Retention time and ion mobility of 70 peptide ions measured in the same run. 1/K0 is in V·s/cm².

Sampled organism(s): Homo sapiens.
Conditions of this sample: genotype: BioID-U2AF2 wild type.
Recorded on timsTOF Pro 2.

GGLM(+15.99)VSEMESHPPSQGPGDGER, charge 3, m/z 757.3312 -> 1/K0 0.945, RT 47.3 min
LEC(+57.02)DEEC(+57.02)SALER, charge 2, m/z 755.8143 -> 1/K0 1.022, RT 41.2 min
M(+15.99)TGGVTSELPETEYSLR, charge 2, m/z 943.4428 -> 1/K0 1.128, RT 65.0 min
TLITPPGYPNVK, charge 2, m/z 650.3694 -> 1/K0 0.998, RT 61.3 min
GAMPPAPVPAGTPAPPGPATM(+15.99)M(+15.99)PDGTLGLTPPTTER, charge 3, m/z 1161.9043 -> 1/K0 1.105, RT 78.9 min
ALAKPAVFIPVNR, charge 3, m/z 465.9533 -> 1/K0 0.849, RT 59.6 min
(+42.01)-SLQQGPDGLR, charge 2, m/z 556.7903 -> 1/K0 0.910, RT 32.6 min
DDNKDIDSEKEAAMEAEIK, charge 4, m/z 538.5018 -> 1/K0 0.833, RT 50.3 min
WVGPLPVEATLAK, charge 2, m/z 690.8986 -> 1/K0 1.045, RT 78.7 min
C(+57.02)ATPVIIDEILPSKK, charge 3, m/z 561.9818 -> 1/K0 0.897, RT 74.2 min
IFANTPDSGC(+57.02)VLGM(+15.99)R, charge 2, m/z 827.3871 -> 1/K0 1.068, RT 58.9 min
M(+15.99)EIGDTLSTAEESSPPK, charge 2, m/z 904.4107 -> 1/K0 1.118, RT 53.9 min
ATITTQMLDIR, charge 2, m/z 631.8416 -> 1/K0 0.963, RT 67.4 min
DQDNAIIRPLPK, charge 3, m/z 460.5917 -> 1/K0 0.791, RT 50.3 min
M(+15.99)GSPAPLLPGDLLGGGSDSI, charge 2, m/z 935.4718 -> 1/K0 1.141, RT 99.2 min
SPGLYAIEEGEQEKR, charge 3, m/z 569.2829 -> 1/K0 0.896, RT 48.1 min
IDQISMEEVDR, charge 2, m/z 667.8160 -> 1/K0 0.973, RT 55.1 min
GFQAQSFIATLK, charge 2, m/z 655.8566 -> 1/K0 1.006, RT 75.2 min
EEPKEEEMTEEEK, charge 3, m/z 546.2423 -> 1/K0 0.853, RT 27.7 min
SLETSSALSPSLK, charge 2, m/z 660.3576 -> 1/K0 0.996, RT 55.1 min
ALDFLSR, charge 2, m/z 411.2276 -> 1/K0 0.799, RT 60.0 min
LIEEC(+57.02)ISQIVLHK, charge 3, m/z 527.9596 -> 1/K0 0.818, RT 73.5 min
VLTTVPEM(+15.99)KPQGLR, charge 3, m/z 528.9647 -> 1/K0 0.859, RT 44.8 min
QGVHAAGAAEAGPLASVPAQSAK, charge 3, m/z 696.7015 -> 1/K0 1.045, RT 48.5 min
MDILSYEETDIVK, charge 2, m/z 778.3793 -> 1/K0 1.068, RT 78.4 min
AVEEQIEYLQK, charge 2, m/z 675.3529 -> 1/K0 0.976, RT 54.6 min
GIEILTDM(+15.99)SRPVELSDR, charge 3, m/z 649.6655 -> 1/K0 0.877, RT 65.8 min
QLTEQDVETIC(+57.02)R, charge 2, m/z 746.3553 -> 1/K0 1.025, RT 51.9 min
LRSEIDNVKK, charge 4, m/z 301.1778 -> 1/K0 0.705, RT 25.7 min
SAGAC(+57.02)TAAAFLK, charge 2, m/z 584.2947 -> 1/K0 0.924, RT 54.0 min
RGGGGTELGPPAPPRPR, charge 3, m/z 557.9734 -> 1/K0 0.883, RT 34.0 min
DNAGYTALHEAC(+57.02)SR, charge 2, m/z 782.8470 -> 1/K0 1.084, RT 38.7 min
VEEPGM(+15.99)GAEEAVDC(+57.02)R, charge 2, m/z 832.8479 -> 1/K0 1.069, RT 41.1 min
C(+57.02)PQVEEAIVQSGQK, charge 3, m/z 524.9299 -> 1/K0 0.858, RT 48.7 min
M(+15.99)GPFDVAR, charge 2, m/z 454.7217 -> 1/K0 0.833, RT 46.1 min
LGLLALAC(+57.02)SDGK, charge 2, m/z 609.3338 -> 1/K0 0.976, RT 71.6 min
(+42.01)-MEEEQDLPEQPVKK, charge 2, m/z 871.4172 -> 1/K0 1.134, RT 54.9 min
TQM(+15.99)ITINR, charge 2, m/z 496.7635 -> 1/K0 0.869, RT 35.3 min
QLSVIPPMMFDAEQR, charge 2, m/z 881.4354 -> 1/K0 1.097, RT 87.9 min
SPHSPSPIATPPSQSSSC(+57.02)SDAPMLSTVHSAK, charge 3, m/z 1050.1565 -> 1/K0 1.089, RT 54.5 min
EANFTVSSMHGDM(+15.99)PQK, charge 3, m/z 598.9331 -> 1/K0 0.935, RT 40.0 min
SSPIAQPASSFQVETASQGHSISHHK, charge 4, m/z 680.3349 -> 1/K0 0.949, RT 45.7 min
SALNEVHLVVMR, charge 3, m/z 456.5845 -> 1/K0 0.842, RT 62.1 min
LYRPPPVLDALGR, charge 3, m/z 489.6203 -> 1/K0 0.769, RT 67.3 min
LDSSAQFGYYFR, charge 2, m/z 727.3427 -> 1/K0 1.027, RT 70.3 min
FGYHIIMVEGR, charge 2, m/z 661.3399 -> 1/K0 0.990, RT 61.2 min
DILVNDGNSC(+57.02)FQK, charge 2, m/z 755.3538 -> 1/K0 1.022, RT 56.3 min
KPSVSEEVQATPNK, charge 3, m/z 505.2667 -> 1/K0 0.854, RT 28.0 min
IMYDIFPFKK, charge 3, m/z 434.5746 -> 1/K0 0.792, RT 74.8 min
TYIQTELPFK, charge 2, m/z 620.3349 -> 1/K0 0.952, RT 68.7 min
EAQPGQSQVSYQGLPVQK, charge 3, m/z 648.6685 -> 1/K0 0.938, RT 53.6 min
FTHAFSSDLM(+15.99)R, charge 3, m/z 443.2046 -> 1/K0 0.746, RT 42.2 min
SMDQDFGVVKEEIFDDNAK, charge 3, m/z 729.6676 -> 1/K0 0.908, RT 76.5 min
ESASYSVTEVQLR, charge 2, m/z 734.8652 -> 1/K0 1.025, RT 57.2 min
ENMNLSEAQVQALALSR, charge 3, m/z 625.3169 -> 1/K0 0.942, RT 74.7 min
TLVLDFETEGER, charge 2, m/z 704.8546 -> 1/K0 1.013, RT 70.1 min
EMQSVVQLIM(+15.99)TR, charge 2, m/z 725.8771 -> 1/K0 1.010, RT 74.3 min
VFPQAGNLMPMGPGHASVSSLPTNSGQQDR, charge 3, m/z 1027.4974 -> 1/K0 1.065, RT 73.1 min
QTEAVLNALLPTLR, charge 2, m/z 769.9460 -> 1/K0 1.026, RT 88.6 min
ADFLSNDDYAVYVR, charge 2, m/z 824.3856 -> 1/K0 1.067, RT 75.2 min
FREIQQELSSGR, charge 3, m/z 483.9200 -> 1/K0 0.818, RT 42.0 min
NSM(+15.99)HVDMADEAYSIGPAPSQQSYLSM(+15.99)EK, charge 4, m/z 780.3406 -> 1/K0 1.007, RT 64.4 min
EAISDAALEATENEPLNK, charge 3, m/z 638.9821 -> 1/K0 0.956, RT 66.1 min
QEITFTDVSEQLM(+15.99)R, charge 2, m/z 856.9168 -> 1/K0 1.084, RT 72.3 min
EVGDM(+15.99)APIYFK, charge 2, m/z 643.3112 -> 1/K0 0.961, RT 59.9 min
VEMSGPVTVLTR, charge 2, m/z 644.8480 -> 1/K0 0.973, RT 63.4 min
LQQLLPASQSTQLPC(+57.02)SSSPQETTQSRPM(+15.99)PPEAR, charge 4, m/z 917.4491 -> 1/K0 1.114, RT 61.3 min
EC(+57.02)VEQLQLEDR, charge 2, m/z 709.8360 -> 1/K0 1.003, RT 52.2 min
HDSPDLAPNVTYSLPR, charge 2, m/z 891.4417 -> 1/K0 1.121, RT 62.0 min
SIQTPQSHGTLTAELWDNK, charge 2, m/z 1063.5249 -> 1/K0 1.251, RT 61.9 min